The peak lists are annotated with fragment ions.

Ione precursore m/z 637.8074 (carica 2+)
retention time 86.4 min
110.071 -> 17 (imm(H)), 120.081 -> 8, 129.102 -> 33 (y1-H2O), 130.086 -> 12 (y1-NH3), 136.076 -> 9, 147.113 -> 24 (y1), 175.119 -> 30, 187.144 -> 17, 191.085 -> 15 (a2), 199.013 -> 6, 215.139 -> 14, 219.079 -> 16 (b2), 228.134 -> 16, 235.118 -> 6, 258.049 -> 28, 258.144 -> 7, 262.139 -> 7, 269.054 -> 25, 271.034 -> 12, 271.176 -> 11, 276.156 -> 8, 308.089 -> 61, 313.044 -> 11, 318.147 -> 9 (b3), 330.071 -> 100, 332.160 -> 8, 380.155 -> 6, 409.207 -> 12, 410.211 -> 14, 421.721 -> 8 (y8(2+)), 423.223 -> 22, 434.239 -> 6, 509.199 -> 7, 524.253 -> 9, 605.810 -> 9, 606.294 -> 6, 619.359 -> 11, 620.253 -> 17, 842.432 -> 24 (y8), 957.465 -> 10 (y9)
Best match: M(ox)AVDPHSLSSSK (prob. 0.90)
Modified residues: oxidation on M1
Chemical formula: C52H87N15O20S
Theoretical neutral mass: 1273.5973 Da
Precursor error: +2.3 ppm
Bond coverage: 4 of 11
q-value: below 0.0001
Protein's organism: Danio rerio

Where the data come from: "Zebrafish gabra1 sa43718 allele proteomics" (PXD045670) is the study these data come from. The sample originates from Danio rerio. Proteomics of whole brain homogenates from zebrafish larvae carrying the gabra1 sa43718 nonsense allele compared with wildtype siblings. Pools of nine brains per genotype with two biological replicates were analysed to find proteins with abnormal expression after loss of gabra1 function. Sample conditions: material: whole brain homogenate. The proteins had been digested by trypsin. Data were collected on Q Exactive.